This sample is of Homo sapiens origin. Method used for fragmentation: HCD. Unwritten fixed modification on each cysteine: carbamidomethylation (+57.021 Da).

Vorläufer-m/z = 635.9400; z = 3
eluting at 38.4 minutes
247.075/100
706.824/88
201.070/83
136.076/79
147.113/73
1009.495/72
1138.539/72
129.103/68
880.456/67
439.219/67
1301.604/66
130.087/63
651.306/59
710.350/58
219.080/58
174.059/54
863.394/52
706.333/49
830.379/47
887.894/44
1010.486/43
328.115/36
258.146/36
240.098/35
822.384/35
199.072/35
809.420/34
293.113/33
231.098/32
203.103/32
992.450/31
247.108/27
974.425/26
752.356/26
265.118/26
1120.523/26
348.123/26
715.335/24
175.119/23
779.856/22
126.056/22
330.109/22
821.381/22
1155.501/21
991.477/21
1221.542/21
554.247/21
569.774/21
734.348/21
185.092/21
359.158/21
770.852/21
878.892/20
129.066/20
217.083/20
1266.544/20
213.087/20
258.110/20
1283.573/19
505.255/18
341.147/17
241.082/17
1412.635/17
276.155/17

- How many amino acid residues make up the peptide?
  The peptide has 15 residues.

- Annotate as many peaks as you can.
  y1-H2O at 129.103 | y1-NH3 at 130.087 | imm. Y at 136.076 | y1 at 147.113 | int. DT-H2O at 199.072 | int. TE-CO at 203.103 | int. TE-H2O at 213.087 | int. DT at 217.083 | a2 at 219.080 | int. TE at 231.098 | int. EQ-H2O at 240.098 | b2 at 247.075 | int. EQ at 258.110 | y2-H2O at 258.146 | int. YE-CO at 265.118 | y2 at 276.155 | int. YE at 293.113 | b3-H2O at 330.109 | int. TEQ-H2O at 341.147 | b3 at 348.123 | int. TEQ at 359.158 | y3 at 439.219 | y8^2+ at 505.255 | y4 at 554.247 | y9^2+ at 569.774 | y10^2+ at 651.306 | y11-H2O^2+ at 706.333 | y11-NH3^2+ at 706.824 | y5 at 710.350 | y11^2+ at 715.335 | y12-H2O^2+ at 770.852 | y12^2+ at 779.856 | y6 at 809.420 | y13-H2O^2+ at 821.381 | y13^2+ at 830.379 | y14-H2O^2+ at 878.892 | y7 at 880.456 | y14^2+ at 887.894 | y8-H2O at 991.477 | y8 at 1009.495 | y9-H2O at 1120.523 | y9 at 1138.539 | y10 at 1301.604 | y11-NH3 at 1412.635

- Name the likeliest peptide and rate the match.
  MDTEQYEEAVRDYEK, probability 90%

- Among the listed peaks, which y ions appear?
  y1, y2, y3, y4, y5, y6, y7, y8, y9, y10, y11, y12, y13 and y14.

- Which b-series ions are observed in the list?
  b2 and b3.